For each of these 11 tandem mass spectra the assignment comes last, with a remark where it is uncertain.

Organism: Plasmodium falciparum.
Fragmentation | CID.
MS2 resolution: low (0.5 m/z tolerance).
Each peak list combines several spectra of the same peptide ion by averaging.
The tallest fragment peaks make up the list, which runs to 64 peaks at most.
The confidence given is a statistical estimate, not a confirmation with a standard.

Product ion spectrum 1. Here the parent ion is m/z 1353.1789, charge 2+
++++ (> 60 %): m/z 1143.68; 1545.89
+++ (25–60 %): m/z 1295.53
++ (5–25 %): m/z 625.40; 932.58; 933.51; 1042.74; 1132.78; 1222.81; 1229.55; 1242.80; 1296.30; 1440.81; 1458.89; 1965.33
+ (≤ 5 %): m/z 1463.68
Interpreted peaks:
1042.74: y9
1143.68: y10 +T
1242.80: y11 +V
1458.89: y13 +ES
1545.89: y14 +S
1132.78: y20++
1463.68: b13
1440.81: y13-H2O
625.40: b6-H3PO4
1229.55: b11-H2O
Potential peptides:
1. NVNNNS[Phospho]PINLSESVTQNIINSLLK, fairly high
PTMs: phosphorylation on S6; Explained intensity: 80%; Residues whose order the peaks leave open: N1-N4, N5-L10, E12-S13, Q16-K24

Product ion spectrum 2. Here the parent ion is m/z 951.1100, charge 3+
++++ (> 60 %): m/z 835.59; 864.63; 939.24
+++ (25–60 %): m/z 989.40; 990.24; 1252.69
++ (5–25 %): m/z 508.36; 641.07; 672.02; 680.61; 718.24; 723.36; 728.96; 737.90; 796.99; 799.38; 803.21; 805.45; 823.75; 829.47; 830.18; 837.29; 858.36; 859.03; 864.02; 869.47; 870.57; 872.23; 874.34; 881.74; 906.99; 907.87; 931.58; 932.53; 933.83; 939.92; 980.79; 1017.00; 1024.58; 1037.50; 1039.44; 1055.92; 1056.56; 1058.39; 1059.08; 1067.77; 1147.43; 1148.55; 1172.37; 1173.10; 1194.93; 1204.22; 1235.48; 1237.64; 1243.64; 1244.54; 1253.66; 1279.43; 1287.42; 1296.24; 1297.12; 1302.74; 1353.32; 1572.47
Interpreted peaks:
508.36: y4
723.36: y6 +NT
1024.58: y9 +STI
1279.43: y12 +PSA
932.53: y16++
989.40: y17++ +N
1039.44: y18++ +V
1067.77: y19++ +G
1147.43: y20++ +C[Carbamidomethyl]
1204.22: y21++ +L
1252.69: y22++ +P
1296.24: y23++ +S
864.63: y23+++
718.24: b6
874.34: b8 +GV
1148.55: b10 +NC[Carbamidomethyl]
1572.47: b13 +TS[Phospho]R
1172.37: b21++
1302.74: b23++ +FL
1353.32: b24++ +T
990.24: y18-H3PO4++
1243.64: y22-H2O++
737.90: b13-H3PO4++
830.18: b15-H3PO4++
1055.92: b19-H2O++
835.59: b14++ or y22+++
Potential peptides:
1. [Acetyl]-AFSPLC[Carbamidomethyl]GVNC[Carbamidomethyl]TS[Phospho]RPSASTINTFLTK, low
2. [Acetyl]-AFSPLC[Carbamidomethyl]GVNC[Carbamidomethyl]T[Phospho]SRPSASTINTFLTK, very low
3. [Acetyl]-AFSPLC[Carbamidomethyl]GVNC[Carbamidomethyl]TSRPS[Phospho]ASTINTFLTK, very low
4. [Acetyl]-AFSPLC[Carbamidomethyl]GVNC[Carbamidomethyl]TSRPSAS[Phospho]TINTFLTK, very low

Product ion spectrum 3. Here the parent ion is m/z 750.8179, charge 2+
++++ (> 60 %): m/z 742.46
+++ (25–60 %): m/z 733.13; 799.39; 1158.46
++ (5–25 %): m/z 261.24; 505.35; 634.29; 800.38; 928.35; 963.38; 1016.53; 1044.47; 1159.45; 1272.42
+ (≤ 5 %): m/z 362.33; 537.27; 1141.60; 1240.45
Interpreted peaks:
261.24: y2 +NK
799.39: y6
1044.47: y8 +NM
1158.46: y9 +N
1272.42: y10 +N
1240.45: b10
505.35: y4-NH3
1141.60: y9-NH3
800.38: y6 iso1
1159.45: y9 iso1
Potential peptides:
1. NNNNNMNYFNNK, fairly high
PTMs: none; Explained intensity: 48%; Residues whose order the peaks leave open: N5-M6, N7-N10, N11-K12

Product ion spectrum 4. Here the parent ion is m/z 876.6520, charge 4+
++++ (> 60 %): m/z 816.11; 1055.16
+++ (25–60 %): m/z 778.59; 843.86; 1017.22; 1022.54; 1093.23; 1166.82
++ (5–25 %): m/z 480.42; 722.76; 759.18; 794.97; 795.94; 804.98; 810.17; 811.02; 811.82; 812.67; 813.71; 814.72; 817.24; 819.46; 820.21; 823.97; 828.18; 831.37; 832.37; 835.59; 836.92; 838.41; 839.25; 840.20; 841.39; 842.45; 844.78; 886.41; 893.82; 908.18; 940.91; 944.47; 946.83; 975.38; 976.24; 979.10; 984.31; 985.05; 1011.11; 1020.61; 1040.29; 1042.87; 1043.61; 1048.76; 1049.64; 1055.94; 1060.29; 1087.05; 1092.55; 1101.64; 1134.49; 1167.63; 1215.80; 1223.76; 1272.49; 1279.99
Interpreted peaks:
480.42: y8++
836.92: y14++
893.82: y15++ +I
975.38: y16++ +Y
1215.80: y20++
886.41: y22+++ +IL
979.10: y24+++ +DY
1017.22: y25+++ +N
1055.16: y26+++ +N
1043.61: b26+++
816.11: y21-H3PO4+++
1279.99: y22-H3PO4++
984.31: y25-H3PO4+++
831.37: b7-NH3
944.47: b8-NH3
Potential peptides:
1. NNLNNDYILGS[Phospho]QEYINDLKNEFPTHTNSR, medium
2. NNLNNDYILGSQEY[Phospho]INDLKNEFPTHTNSR, very low
3. NNLNNDY[Phospho]ILGSQEYINDLKNEFPTHTNSR, very low

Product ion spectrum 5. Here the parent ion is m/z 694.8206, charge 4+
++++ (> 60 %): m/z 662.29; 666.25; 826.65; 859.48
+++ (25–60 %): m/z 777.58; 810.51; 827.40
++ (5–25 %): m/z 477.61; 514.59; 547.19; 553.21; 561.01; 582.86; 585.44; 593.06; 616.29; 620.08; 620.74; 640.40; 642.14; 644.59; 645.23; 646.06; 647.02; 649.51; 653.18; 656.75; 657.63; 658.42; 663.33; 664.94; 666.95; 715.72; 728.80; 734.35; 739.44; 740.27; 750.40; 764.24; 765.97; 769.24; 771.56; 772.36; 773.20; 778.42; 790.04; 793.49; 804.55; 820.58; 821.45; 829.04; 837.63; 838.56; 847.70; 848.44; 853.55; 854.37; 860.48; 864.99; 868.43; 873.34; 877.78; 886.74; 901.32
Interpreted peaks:
829.04: y14++
886.74: y15++ +D
810.51: y21+++
804.55: b14++
868.43: b15++ +K
837.63: y15-H3PO4++
826.65: y22-H3PO4+++
859.48: y22+++ or b15-H2O++
Potential peptides:
1. SNFNNDKNADENMIKLDSS[Phospho]KLGNK, low
2. SNFNNDKNADENMIKLDS[Phospho]SKLGNK, low

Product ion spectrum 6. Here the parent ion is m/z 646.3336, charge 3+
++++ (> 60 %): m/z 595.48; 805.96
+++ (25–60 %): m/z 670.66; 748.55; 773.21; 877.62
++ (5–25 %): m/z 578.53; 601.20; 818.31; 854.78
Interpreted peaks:
748.55: y6
877.62: y7 +E
595.48: b10++
773.21: b13++ +LIE
Potential peptides:
1. KLKDTDTEEELIEAFR, low

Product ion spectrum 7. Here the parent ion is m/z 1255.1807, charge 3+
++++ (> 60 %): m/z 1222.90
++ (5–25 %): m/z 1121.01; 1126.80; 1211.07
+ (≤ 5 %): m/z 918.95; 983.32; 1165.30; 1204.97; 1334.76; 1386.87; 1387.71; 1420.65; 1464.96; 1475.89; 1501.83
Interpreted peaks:
1334.76: y11
1464.96: y24-H3PO4++
1126.80: y28-H3PO4+++
1222.90: prec-H3PO4+++
Potential peptides:
1. [Acetyl]-MDMNFGFC[Carbamidomethyl]DDNFFEQGHKS[Phospho]TDKEEIEELTK, very low
2. [Acetyl]-MDMNFGFC[Carbamidomethyl]DDNFFEQGHKST[Phospho]DKEEIEELTK, very low
3. [Acetyl]-MDMNFGFC[Carbamidomethyl]DDNFFEQGHKSTDKEEIEELT[Phospho]K, very low
4. MDMNFGFC[Carbamidomethyl]DDNFFEQGHK[Acetyl]S[Phospho]TDKEEIEELTK, very low

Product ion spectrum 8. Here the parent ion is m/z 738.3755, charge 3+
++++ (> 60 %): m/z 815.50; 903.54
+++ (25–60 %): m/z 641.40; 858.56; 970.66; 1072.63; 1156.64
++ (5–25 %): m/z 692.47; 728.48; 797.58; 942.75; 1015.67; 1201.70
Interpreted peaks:
641.40: y5
728.48: y6 +S
815.50: y7 +S
1015.67: y9 +LS
1072.63: y10 +G
1201.70: y11 +E
797.58: y7-H2O
Potential peptides:
1. [Acetyl]-MDK[Acetyl]IVEVIEGLSSSESHIR, fairly high
PTMs: acetylation on the N-terminus and acetylation on K3; Explained intensity: 54%; Residues whose order the peaks leave open: M1-I8, L11-S12, E15-R19

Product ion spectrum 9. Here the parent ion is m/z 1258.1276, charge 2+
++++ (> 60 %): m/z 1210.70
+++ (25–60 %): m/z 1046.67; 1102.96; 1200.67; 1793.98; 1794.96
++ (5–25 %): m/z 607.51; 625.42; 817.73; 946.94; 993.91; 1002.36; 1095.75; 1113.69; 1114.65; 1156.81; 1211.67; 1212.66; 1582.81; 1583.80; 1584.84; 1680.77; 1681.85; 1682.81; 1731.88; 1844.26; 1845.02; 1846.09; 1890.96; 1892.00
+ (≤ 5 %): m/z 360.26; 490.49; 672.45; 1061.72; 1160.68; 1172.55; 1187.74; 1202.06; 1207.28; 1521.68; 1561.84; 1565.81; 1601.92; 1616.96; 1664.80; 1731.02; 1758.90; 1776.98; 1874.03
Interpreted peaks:
672.45: y6
1583.80: y14
1680.77: y15 +P
1793.98: y16 +L
1890.96: y17 +P
625.42: b6
1061.72: b10
1844.26: b17
360.26: y4-H3PO4
1113.69: y11-H3PO4
1565.81: y14-H2O
1582.81: y15-H3PO4
1776.98: y16-NH3
1874.03: y17-NH3
993.91: y18-H2O++
607.51: b6-H2O
817.73: b8-H2O
1584.84: y14 iso1
1794.96: y16 iso1
Potential peptides:
1. TLLPSLPLPEGWSSHLDTLGSKS[Phospho], low
2. TLLPSLPLPEGWSSHLDTLGS[Phospho]KS, very low
3. TLLPSLPLPEGWSSHLDT[Phospho]LGSKS, very low

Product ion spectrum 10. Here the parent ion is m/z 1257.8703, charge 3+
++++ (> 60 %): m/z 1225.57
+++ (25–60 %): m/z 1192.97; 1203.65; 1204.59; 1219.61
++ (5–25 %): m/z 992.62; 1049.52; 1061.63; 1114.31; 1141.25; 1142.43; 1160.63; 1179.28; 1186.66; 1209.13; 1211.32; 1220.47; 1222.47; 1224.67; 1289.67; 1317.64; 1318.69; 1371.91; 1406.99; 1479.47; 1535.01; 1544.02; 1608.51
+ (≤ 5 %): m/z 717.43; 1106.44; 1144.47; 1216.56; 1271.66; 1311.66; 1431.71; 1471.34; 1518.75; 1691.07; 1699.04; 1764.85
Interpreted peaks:
1106.44: y9
1203.65: y10 +P
1317.64: y11 +N
1049.52: y18++
1114.31: y19++ +E
1192.97: y21++ +SA
1371.91: y24++ +EVE
1479.47: y26++ +NT
1544.02: y27++ +E
1608.51: y28++ +E
1186.66: y10-NH3
717.43: b6-H3PO4
1061.63: b9-H3PO4
1160.63: b10-H3PO4
1289.67: b11-H3PO4
1179.28: b21-H3PO4++
1225.57: prec-H3PO4+++
1204.59: y10 iso1
1318.69: y11 iso1
Potential peptides:
1. IFS[Phospho]EEENTEVESAENNHTNSLNPNESC[Carbamidomethyl]DQIIK, medium
2. IFSEEENT[Phospho]EVESAENNHTNSLNPNESC[Carbamidomethyl]DQIIK, very low
Protein: Falstatin (ICP, Q8I333)

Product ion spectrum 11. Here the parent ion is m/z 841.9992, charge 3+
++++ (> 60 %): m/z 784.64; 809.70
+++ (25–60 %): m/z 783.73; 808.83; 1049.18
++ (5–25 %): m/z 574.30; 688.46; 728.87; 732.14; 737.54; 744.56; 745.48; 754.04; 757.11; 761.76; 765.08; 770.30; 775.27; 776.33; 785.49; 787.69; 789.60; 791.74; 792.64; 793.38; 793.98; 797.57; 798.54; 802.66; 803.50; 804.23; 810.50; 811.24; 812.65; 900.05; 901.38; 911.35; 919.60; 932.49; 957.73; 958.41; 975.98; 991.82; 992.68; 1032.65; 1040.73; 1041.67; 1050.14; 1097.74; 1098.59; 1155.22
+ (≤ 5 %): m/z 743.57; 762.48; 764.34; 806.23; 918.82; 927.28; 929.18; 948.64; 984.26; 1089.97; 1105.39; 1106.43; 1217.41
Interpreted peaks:
688.46: y11++
754.04: y12++ +M
900.05: y14++ +EY
1040.73: y16++ +S[Phospho]D
1097.74: y17++ +N
770.30: y18+++ +I
1049.18: y17-H3PO4++
809.70: prec-H3PO4+++
Potential peptides:
1. TDINS[Phospho]DEYMNNSYNDNNHKR, fairly high
PTMs: phosphorylation on S5; Explained intensity: 22%; Residues whose order the peaks leave open: T1-D2, S5-D6, E7-Y8, N10-R20